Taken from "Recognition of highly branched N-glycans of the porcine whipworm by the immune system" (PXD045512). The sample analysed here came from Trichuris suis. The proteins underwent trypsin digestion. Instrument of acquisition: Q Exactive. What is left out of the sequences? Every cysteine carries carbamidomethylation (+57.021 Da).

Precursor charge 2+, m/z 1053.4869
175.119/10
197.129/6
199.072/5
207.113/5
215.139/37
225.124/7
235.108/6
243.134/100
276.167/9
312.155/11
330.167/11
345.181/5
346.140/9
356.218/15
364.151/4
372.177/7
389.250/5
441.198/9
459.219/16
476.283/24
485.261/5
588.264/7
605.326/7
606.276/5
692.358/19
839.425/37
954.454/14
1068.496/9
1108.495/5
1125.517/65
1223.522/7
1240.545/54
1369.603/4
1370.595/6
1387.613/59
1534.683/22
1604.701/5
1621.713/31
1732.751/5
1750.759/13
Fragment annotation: 175.119 -> y1 +R | 276.167 -> y2 +T | 389.250 -> y3 +L | 476.283 -> y4 +S | 605.326 -> y5 +E | 692.358 -> y6 +S | 839.425 -> y7 +F | 954.454 -> y8 +D | 1068.496 -> y9 +N | 1125.517 -> y10 +G | 1240.545 -> y11 +D | 1387.613 -> y12 +F | 1534.683 -> y13 +F | 1621.713 -> y14 +S | 1750.759 -> y15 +E | 243.134 -> b2 +IE | 356.218 -> b3 +I | 485.261 -> b4 +E | 1108.495 -> y10-NH3 | 1223.522 -> y11-NH3 | 1369.603 -> y12-H2O | 1370.595 -> y12-NH3 | 1604.701 -> y14-NH3 | 1732.751 -> y15-H2O | 225.124 -> b2-H2O | 215.139 -> a2 | 207.113 -> SF-CO internal | 235.108 -> SF internal | 312.155 -> IES-H2O internal | 330.167 -> IES internal | 346.140 -> ESF-H2O internal | 364.151 -> ESF internal | 372.177 -> EIE internal
Assignment: IEIESFFDGNDFSESLTR (prob. 0.99)
Modifications: none
Chemical formula: C93H136N22O34
Error: +0.2 ppm
Share of listed intensity explained: 92%
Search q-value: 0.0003
Precursor neutral mass: 2104.959 Da
Stretches of unproven order: I1-E2